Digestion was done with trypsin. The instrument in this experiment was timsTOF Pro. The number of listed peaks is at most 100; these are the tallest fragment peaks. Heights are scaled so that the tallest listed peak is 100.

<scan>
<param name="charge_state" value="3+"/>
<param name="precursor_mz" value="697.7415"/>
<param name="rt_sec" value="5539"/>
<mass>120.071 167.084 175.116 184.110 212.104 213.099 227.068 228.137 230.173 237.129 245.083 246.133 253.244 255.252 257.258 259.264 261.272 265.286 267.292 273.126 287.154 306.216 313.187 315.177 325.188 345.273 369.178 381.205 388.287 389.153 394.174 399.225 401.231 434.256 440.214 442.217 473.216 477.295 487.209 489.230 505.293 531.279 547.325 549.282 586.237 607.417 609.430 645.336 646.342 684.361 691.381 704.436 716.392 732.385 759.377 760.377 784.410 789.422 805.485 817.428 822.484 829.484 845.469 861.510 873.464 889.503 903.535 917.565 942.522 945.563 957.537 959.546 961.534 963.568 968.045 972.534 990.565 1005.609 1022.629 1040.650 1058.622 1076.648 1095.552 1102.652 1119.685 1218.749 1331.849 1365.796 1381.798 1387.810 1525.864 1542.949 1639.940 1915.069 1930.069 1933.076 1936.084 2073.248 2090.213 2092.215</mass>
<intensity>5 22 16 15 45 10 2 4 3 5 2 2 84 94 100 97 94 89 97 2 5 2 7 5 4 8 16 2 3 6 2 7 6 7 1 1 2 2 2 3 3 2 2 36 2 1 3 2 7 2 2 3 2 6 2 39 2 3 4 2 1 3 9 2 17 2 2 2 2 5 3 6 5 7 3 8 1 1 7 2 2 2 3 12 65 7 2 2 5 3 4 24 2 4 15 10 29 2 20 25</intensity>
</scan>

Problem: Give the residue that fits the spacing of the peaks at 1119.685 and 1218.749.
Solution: Observed difference: 99.064. Matching residue: valine (V). Residue mass: 99.068.

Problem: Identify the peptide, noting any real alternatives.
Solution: (tmtpro)-EDPNLVPSITNK(tmtpro)R
How sure: firm, 99%
Competing matches: none

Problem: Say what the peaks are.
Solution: 175.116: y1, 434.256: b1, 531.279: b2-H2O, 549.282: b2, 607.417: y2, 646.342: b3, 704.436: y3-NH3, 732.385: a4, 760.377: b4, 805.485: y4-NH3, 829.484: y12++, 845.469: a5, 873.464: b5, 972.534: b6, 1005.609: y6-NH3, 1022.629: y6, 1102.652: y7-NH3, 1119.685: y7, 1218.749: y8, 1331.849: y9, 1542.949: y11, 1639.940: y12-H2O

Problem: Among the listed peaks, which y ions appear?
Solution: y1, y2, y6, y7, y8, y9, y11 and y12.

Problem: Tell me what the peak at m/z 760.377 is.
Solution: The signal at m/z 760.377 corresponds to b4, namely the first 4 residues (EDPN), charge 1+.